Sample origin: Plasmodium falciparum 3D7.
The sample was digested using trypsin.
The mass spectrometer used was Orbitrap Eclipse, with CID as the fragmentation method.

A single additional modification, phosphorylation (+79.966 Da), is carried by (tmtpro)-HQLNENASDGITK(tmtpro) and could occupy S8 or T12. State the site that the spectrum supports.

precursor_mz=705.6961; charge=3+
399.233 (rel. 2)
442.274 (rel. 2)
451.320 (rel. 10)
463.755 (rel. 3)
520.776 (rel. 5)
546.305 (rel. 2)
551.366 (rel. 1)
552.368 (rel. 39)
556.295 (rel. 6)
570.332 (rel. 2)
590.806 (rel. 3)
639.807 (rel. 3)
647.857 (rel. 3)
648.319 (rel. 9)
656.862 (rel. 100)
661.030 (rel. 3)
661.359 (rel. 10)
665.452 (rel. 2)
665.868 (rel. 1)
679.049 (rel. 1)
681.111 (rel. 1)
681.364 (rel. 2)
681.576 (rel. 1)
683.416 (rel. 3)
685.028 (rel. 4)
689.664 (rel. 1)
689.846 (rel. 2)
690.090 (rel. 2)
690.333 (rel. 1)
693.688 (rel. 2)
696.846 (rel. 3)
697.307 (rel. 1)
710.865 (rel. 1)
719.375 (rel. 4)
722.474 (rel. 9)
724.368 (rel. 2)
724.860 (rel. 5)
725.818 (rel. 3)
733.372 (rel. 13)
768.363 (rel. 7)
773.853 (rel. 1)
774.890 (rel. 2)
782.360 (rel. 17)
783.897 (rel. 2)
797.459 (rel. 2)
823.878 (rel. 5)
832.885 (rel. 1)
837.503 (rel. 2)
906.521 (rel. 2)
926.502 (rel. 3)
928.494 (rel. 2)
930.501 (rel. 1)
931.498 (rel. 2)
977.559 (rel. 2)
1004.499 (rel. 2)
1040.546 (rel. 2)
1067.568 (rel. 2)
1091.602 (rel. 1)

Looking at y2 at 552.368, y4 at 722.474 and b11^2+ at 782.360, the match is with S8, not with T12. S8 bears the modification, and the peptide is (tmtpro)-HQLNENAS(ph)DGITK(tmtpro).

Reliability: almost certain
Peak annotations: 399.233 is b4^2+, 442.274 is b1, 451.320 is y1, 463.755 is b5^2+, 520.776 is b6^2+, 546.305 is y8-98^2+, 552.368 is y2, 556.295 is b7^2+, 570.332 is b2, 590.806 is b8-98^2+, 648.319 is b9-98^2+, 665.452 is y3, 683.416 is b3, 697.307 is b9^2+, 722.474 is y4, 725.818 is b10^2+, 733.372 is b11-98^2+, 773.853 is b11-17^2+, 782.360 is b11^2+, 783.897 is b12-98^2+, 797.459 is b4, 823.878 is b12-18^2+, 832.885 is b12^2+, 837.503 is y5, 906.521 is y6-98, 926.502 is b5, 977.559 is y7-98, 1004.499 is y6, 1040.546 is b6, 1091.602 is y8-98